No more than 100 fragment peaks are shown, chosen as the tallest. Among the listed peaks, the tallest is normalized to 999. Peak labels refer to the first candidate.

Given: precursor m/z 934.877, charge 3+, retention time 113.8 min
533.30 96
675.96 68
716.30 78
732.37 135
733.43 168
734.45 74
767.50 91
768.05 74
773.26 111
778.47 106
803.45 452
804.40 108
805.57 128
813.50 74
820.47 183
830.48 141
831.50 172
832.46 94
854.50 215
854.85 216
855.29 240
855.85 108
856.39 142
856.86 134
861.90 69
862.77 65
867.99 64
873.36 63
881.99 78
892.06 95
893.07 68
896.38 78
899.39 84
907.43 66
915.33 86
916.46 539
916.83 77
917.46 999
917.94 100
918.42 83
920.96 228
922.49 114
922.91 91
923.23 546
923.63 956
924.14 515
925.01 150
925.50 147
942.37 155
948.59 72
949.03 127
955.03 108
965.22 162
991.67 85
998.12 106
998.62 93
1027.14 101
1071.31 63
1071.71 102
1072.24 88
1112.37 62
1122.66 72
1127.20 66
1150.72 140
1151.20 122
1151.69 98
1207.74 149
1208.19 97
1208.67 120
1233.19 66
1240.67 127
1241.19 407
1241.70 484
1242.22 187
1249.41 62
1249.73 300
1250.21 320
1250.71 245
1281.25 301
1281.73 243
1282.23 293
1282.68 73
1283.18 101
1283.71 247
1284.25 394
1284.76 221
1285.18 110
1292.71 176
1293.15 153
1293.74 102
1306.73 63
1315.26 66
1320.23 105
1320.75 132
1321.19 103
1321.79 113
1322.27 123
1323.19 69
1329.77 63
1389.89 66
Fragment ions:
533.30  y4
733.43  y6 +SI
675.96  y9++ +NK(itraq8)A
732.37  y10++ +L
948.59  y11++ +K(itraq8)
998.12  y12++ +V
1071.71  y13++ +F
1150.72  y15++ +GT
1207.74  y16++ +N
1281.25  y17++ +F
907.43  b8
716.30  y6-NH3
734.45  y6 M+1
Putative peptide: QIFNGTFVK(itraq8)LNK(itraq8)ASINMLR (prob. 0.90)
Modified residues: an iTRAQ 8-plex tag on K9 and an iTRAQ 8-plex tag on K12
Monoisotopic mass: 2801.6199 Da
Explained intensity: 9%
Backbone bonds with an ion: 10 of 18
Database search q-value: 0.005
Protein: Large ribosomal subunit protein uL30 (RPL7, P18124)
Taxon: Homo sapiens

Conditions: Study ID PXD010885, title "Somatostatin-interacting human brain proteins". Organism(s): Homo sapiens. Affinity capture interactome study identifying human brain proteins that bind somatostatin. Biotinylated SST28, SST14 and a truncated control peptide (SST14Δ7–10) were used as baits on streptavidin beads with frontal lobe extracts from three non-dementia brains; eluates were iTRAQ 8-plex labelled and pooled for relative quantitation. Recorded for this sample: material: brain frontal lobe extract; clinical group: non-dementia postmortem; extract: streptavidin affinity capture eluate with biotinylated somatostatin peptide baits; mixed baits: SST28, SST14, SST14Δ7–10 control. The digest was prepared with trypsin. Measured on Orbitrap Fusion ETD (CID). Low-resolution MS/MS; allow 0.5 m/z on fragment masses.